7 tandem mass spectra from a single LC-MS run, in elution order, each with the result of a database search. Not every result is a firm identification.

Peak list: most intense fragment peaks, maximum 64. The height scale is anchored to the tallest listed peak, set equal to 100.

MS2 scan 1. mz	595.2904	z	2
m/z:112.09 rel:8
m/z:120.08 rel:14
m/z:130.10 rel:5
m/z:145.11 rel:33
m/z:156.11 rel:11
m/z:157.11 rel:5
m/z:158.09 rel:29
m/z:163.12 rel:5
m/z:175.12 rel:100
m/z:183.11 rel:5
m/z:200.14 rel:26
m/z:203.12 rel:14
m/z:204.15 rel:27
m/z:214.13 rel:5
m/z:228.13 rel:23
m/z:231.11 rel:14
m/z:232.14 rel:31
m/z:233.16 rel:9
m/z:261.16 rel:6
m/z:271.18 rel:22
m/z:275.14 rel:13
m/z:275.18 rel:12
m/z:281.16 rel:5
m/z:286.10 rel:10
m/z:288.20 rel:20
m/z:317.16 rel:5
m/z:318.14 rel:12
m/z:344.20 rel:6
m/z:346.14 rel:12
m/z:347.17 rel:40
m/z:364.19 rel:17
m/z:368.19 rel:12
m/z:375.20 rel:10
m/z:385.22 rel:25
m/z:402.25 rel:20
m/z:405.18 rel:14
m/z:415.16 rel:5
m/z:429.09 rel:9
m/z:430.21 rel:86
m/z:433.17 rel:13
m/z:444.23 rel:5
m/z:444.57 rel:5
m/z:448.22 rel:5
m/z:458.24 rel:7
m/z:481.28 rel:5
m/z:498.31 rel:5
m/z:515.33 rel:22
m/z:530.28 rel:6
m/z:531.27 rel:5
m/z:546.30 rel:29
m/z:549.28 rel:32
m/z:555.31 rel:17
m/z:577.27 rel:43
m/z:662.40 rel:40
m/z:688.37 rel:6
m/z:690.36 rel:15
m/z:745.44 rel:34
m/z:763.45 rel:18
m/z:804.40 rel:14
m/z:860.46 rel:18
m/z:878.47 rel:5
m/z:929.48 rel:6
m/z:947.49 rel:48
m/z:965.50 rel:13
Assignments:
mz,ion
175.12,y(1)+ +R
288.20,y(2)+ +L
402.25,y(3)+ +N
515.33,y(4)+ +I
662.40,y(5)+ +F
232.14,b(1)+ +(itraq4)-S
347.17,b(2)+ +D
157.11,y(1)-H2O+
158.09,y(1)-NH3+
271.18,y(2)-NH3+
385.22,y(3)-NH3+
498.31,y(4)-NH3+
745.44,y(6)-H3PO4+
860.46,y(7)-H3PO4+
430.21,b(3)-H3PO4+
577.27,b(4)-H3PO4+
690.36,b(5)-H3PO4+
804.40,b(6)-H3PO4+
204.15,a(1)+
546.30,precursor-H3PO4++
200.14,int IN-CO
228.13,int IN
233.16,int FI-CO
261.16,int FI
375.20,int FIN
112.09,Imm-R-NH3
120.08,Imm-F
145.11,tag ion
Suggested sequence: (itraq4)-SDT(ph)FINLR
Match confidence: 98%
Precursor neutral mass: 1188.566 Da | Residues whose order the peaks leave open: none

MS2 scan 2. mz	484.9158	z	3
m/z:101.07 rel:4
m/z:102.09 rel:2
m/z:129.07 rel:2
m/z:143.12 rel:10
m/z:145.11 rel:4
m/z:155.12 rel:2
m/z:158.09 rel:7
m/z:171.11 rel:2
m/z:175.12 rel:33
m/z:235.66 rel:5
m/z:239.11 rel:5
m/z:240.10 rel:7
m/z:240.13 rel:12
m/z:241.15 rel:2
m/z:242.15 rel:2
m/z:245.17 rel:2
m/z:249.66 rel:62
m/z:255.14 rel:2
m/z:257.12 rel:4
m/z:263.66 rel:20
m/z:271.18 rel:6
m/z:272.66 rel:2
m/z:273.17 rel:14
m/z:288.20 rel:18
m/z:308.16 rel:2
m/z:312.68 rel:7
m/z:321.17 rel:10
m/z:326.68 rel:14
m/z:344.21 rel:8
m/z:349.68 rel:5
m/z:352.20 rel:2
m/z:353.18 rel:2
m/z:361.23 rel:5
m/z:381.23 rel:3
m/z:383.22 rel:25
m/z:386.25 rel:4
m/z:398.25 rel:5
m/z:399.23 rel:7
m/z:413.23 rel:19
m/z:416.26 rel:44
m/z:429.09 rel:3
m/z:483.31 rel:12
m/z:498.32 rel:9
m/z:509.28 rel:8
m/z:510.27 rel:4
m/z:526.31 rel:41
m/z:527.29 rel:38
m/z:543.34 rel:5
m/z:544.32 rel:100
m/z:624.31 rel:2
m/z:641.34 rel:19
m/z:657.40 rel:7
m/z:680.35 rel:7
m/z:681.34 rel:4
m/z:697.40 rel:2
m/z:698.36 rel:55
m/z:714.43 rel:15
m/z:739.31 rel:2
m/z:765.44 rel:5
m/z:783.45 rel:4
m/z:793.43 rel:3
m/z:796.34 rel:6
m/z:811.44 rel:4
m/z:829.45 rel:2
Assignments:
mz,ion
175.12,y(1)+ +R
288.20,y(2)+ +L
416.26,y(3)+ +Q
544.32,y(4)+ +Q
272.66,y(4)++
657.40,y(5)+ +L
714.43,y(6)+ +G
829.45,y(7)+ +D
273.17,b(1)+ +(itraq4)-Q
344.21,b(2)+ +A
739.31,b(5)+ +S(ph)LD
796.34,b(6)+ +G
158.09,y(1)-NH3+
271.18,y(2)-NH3+
398.25,y(3)-H2O+
399.23,y(3)-NH3+
527.29,y(4)-NH3+
697.40,y(6)-NH3+
413.23,b(3)-H3PO4+
526.31,b(4)-H3PO4+
641.34,b(5)-H3PO4+
698.36,b(6)-H3PO4+
811.44,b(7)-H3PO4+
245.17,a(1)+
143.12,int GL-CO
171.11,int GL
242.15,int LQ
257.12,int QQ
101.07,Imm-Q
145.11,tag ion
Suggested sequence: (itraq4)-QAS(ph)LDGLQQLR
Match confidence: 99%
Precursor neutral mass: 1451.726 Da | Residues whose order the peaks leave open: S3-L4

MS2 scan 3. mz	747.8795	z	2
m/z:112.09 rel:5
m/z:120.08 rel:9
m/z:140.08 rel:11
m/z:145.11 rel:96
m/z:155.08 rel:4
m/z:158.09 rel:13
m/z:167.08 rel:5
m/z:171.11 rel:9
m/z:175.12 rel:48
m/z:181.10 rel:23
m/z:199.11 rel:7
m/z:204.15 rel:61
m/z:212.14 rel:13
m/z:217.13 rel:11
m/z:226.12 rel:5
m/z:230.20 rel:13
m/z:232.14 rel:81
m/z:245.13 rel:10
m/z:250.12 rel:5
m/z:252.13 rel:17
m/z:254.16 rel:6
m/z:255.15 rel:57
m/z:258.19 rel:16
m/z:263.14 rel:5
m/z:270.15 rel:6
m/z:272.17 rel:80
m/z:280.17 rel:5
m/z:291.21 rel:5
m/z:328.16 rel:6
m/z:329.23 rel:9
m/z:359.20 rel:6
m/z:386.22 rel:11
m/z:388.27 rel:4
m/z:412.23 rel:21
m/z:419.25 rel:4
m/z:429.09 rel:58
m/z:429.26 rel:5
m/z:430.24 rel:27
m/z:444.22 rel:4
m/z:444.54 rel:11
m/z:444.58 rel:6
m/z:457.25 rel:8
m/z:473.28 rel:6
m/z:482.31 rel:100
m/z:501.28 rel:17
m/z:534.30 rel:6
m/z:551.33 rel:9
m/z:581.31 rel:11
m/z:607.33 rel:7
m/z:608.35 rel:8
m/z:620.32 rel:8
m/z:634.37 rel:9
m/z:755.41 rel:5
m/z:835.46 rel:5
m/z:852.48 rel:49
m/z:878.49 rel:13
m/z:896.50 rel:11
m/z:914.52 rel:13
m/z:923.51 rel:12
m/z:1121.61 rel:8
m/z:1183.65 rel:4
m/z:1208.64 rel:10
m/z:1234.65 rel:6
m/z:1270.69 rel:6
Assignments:
mz,ion
175.12,y(1)+ +R
272.17,y(2)+ +P
482.31,y(4)+ +PL
232.14,b(1)+ +(itraq4)-S
430.24,b(3)+ +PT
501.28,b(4)+ +A
158.09,y(1)-NH3+
254.16,y(2)-H2O+
255.15,y(2)-NH3+
551.33,y(5)-H3PO4+
896.50,y(8)-H3PO4+
412.23,b(3)-H2O+
204.15,a(1)+
473.28,a(4)+
171.11,int PT-CO
181.10,int PT-H2O
199.11,int PT
217.13,int PF-CO
245.13,int PF
252.13,int PTA-H2O
270.15,int PTA
112.09,Imm-R-NH3
120.08,Imm-F
145.11,tag ion
Suggested sequence: (itraq4)-SPTAPFTS(ph)PLPR
Match confidence: 95%
Precursor neutral mass: 1493.744 Da | Residues whose order the peaks leave open: P2-T3, P5-S8, P9-L10

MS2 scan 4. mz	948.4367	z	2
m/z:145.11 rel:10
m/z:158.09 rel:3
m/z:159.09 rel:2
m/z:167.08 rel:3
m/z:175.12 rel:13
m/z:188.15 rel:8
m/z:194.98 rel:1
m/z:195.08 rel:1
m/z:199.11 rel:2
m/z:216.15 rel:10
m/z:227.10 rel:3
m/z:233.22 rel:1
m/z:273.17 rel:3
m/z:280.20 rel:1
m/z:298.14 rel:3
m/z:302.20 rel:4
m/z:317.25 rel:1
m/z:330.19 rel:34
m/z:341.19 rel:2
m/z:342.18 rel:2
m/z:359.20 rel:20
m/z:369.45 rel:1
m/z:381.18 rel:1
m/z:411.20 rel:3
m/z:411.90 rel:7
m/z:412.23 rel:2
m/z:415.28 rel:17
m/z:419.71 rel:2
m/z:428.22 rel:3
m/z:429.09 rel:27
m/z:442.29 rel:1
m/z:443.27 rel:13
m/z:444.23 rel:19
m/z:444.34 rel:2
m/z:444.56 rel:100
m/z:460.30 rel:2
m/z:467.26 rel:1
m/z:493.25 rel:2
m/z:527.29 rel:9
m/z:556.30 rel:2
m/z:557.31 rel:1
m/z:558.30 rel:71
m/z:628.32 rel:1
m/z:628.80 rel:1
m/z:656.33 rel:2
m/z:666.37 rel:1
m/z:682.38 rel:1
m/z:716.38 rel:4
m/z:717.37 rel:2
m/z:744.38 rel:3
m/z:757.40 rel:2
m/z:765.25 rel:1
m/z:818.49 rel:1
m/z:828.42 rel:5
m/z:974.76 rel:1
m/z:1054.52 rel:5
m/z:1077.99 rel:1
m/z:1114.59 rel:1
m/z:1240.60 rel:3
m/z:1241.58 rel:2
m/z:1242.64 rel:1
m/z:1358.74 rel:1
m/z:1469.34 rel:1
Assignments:
mz,ion
175.12,y(1)+ +R
359.20,y(3)+ +PS
216.15,b(1)+ +(itraq4)-A
273.17,b(2)+ +G
330.19,b(3)+ +G
443.27,b(4)+ +L
558.30,b(5)+ +D
744.38,b(6)+ +W
158.09,y(1)-NH3+
341.19,y(3)-H2O+
342.18,y(3)-NH3+
428.22,y(4)-H3PO4+
527.29,y(5)-H3PO4+
656.33,y(6)-H3PO4+
828.42,y(8)-H3PO4+
1054.52,y(10)-H3PO4+
1240.60,y(11)-H3PO4+
188.15,a(1)+
302.20,a(3)+
415.28,a(4)+
716.38,a(6)+
199.11,int PE-CO
227.10,int PE
298.14,int PEA
159.09,Imm-W
145.11,tag ion
Suggested sequence: (itraq4)-AGGLDWPEATEVS(ph)PSR
Match confidence: 99%
Precursor neutral mass: 1894.859 Da | Residues whose order the peaks leave open: P7-S13, P14-S15

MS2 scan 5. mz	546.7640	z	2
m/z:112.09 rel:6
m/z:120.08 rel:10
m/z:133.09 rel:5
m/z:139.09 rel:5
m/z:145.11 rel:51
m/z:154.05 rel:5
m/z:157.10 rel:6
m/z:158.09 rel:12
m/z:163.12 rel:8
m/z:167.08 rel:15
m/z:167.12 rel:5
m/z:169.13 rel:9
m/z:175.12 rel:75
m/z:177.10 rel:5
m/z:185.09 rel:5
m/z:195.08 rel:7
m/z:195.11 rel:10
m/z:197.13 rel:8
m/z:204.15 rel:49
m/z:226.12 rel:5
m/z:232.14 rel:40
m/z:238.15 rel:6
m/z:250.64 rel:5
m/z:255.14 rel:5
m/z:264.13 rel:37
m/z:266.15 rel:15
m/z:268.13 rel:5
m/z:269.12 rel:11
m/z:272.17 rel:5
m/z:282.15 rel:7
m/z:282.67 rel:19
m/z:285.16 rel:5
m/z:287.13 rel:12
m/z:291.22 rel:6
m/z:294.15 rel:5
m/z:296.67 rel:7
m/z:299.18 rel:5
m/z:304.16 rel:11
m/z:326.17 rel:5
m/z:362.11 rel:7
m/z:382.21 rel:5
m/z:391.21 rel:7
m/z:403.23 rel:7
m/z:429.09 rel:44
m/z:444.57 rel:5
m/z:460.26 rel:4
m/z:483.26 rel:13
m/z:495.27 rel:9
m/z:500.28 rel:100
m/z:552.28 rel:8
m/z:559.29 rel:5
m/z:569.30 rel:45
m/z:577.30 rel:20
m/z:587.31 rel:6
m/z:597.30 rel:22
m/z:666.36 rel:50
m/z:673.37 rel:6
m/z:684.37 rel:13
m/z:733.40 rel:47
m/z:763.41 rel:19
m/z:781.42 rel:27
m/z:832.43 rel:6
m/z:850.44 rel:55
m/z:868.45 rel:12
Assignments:
mz,ion
175.12,y(1)+ +R
304.16,y(2)+ +E
403.23,y(3)+ +V
500.28,y(4)+ +P
250.64,y(4)++
232.14,b(1)+ +(itraq4)-S
158.09,y(1)-NH3+
287.13,y(2)-NH3+
483.26,y(4)-NH3+
569.30,y(5)-H3PO4+
285.16,y(5)-H3PO4++
666.36,y(6)-H3PO4+
763.41,y(7)-H3PO4+
382.21,y(7)-H3PO4++
495.27,b(4)-H3PO4+
204.15,a(1)+
167.12,int PP-CO
169.13,int PV-CO
195.11,int PP
197.13,int PV
326.17,int PVE
362.11,int PPS(ph)
112.09,Imm-R-NH3
145.11,tag ion
Suggested sequence: (itraq4)-SPPS(ph)PVER
Match confidence: 55%
Other candidates: (itraq4)-S(ph)PPSPVER 45%
Localization is not certain.
Precursor neutral mass: 1091.513 Da

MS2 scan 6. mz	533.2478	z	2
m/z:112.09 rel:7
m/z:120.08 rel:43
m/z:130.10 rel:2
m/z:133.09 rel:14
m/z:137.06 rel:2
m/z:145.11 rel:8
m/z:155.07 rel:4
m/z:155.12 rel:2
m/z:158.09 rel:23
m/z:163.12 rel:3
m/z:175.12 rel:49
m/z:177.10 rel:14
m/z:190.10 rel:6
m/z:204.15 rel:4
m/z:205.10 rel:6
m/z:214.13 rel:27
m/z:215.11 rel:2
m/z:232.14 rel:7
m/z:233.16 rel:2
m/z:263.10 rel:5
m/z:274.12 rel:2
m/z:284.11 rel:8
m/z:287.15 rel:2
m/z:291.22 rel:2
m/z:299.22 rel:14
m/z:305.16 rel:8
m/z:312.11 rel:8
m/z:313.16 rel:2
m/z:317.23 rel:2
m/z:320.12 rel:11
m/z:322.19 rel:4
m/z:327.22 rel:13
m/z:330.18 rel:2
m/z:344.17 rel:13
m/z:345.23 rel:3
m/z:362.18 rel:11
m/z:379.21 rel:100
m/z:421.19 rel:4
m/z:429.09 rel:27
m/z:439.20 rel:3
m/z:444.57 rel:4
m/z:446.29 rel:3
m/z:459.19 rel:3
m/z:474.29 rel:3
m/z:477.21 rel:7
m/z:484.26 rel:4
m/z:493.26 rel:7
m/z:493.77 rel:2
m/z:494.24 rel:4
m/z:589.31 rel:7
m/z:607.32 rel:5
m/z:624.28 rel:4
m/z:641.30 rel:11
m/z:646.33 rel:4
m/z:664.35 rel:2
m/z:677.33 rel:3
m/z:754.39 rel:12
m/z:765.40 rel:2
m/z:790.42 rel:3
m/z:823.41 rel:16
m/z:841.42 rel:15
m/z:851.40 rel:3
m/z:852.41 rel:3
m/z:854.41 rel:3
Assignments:
mz,ion
175.12,y(1)+ +R
322.19,y(2)+ +F
379.21,y(3)+ +G
494.24,y(4)+ +D
641.30,y(5)+ +F
754.39,y(6)+ +I
312.11,b(1)+ +(itraq4)-S(ph)
158.09,y(1)-NH3+
305.16,y(2)-NH3+
362.18,y(3)-NH3+
477.21,y(4)-NH3+
624.28,y(5)-NH3+
327.22,b(2)-H3PO4+
474.29,b(3)-H3PO4+
589.31,b(4)-H3PO4+
646.33,b(5)-H3PO4+
284.11,a(1)+
484.26,precursor-H3PO4++
177.10,int GF-CO
205.10,int GF
263.10,int FD
320.12,int FDG
112.09,Imm-R-NH3
120.08,Imm-F
145.11,tag ion
Suggested sequence: (itraq4)-S(ph)IFDGFR
Match confidence: 99%
Precursor neutral mass: 1064.481 Da | Residues whose order the peaks leave open: none

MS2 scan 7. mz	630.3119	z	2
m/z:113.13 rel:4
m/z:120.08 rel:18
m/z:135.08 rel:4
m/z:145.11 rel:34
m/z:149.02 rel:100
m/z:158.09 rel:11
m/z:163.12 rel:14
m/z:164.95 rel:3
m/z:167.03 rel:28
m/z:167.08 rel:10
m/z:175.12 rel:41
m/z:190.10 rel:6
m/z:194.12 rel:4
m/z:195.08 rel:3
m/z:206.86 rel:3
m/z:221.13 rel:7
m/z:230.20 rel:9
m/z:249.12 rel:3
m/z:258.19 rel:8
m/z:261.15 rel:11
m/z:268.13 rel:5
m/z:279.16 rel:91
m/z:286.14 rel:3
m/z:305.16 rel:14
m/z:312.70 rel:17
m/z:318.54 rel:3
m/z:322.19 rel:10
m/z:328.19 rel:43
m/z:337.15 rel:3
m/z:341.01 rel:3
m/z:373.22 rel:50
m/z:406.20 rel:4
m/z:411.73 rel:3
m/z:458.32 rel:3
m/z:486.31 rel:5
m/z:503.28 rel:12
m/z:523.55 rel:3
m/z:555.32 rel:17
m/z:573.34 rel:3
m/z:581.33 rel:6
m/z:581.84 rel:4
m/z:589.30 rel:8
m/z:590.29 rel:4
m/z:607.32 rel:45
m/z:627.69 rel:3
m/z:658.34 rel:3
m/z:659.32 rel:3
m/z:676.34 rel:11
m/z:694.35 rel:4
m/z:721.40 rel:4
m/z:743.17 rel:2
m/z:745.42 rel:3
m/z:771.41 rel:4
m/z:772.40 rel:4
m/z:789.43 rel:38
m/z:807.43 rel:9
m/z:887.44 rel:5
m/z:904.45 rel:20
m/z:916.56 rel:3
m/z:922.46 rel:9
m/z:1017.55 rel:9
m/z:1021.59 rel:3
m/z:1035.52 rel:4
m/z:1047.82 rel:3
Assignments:
mz,ion
175.12,y(1)+ +R
322.19,y(2)+ +F
607.32,y(5)+ +PST
258.19,b(1)+ +(itraq4)-I
373.22,b(2)+ +D
486.31,b(3)+ +I
158.09,y(1)-NH3+
305.16,y(2)-NH3+
406.20,y(3)-NH3+
589.30,y(5)-H2O+
590.29,y(5)-NH3+
676.34,y(6)-H3PO4+
789.43,y(7)-H3PO4+
904.45,y(8)-H3PO4+
555.32,b(4)-H3PO4+
230.20,a(1)+
268.13,int PST-H2O
286.14,int PST
120.08,Imm-F
145.11,tag ion
Suggested sequence: (itraq4)-IDIS(ph)PSTFR
Match confidence: 99%
Precursor neutral mass: 1258.609 Da | Residues whose order the peaks leave open: P5-T7

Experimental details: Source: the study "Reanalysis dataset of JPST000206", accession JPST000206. The sample originates from Homo sapiens. Digestion protease: trypsin. Acquisition instrument: LTQ Orbitrap Velos.